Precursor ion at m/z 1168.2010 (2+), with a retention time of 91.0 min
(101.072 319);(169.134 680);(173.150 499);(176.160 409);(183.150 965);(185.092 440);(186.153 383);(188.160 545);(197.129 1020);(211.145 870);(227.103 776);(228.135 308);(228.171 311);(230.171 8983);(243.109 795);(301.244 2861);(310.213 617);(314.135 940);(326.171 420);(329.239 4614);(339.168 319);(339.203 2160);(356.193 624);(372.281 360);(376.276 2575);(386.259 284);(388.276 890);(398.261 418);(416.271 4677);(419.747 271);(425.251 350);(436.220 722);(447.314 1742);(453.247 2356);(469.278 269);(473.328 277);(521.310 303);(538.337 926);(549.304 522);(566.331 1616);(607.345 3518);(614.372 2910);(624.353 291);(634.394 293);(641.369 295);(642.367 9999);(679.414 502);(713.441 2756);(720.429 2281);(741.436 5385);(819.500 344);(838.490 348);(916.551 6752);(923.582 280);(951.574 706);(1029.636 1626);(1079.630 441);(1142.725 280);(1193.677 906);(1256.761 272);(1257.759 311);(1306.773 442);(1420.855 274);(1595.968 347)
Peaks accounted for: 101.072 imm Q, 169.134 internal VP-CO, 183.150 internal PL-CO, 185.092 internal SP, 197.129 internal VP, 211.145 internal PL, 227.103 internal PE, 228.135 internal NI, 230.171 cleaved tag, 243.109 internal QN, 301.244 a1, 310.213 internal VPL, 314.135 internal SPE, 326.171 internal PEV, 329.239 b1, 339.203 internal PLQ, 356.193 internal LQN, 376.276 y1, 388.276 a2, 398.261 b2-H2O, 416.271 b2, 447.314 y2, 453.247 internal PLQN, 469.278 internal LQNI, 566.331 internal PLQNI, 607.345 y3, 614.372 a4, 624.353 b4-H2O, 642.367 b4, 679.414 internal PLQNIL, 713.441 a5, 720.429 y4, 741.436 b5, 819.500 y5, 838.490 b6, 916.551 y6, 923.582 a7, 951.574 b7, 1029.636 y7, 1079.630 b8, 1142.725 y8, 1193.677 b9, 1256.761 y9, 1257.759 y9 M+1
Candidate sequences:
* [TMT6plex]-VSPEVPLQNILPVIC[Carbamidomethyl]AK[TMT6plex]: very strong, 99%
Mods: a TMT 6/10/11-plex tag on the N-terminus, carbamidomethylation on C15 and a TMT 6/10/11-plex tag on K17; Calculated mass: 2334.3751 Da; Error: +5.3 ppm; Intensity explained: 91%; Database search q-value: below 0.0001; Protein match: Protein cordon-bleu (Cobl, Q5NBX1); Measured neutral mass: 2334.387 Da; Residues the ladder does not order: P3-E4

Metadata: The sample under study is from Mus musculus. Sample details: material: skeletal muscle. Protease: trypsin. Spectrometer: Q Exactive HF.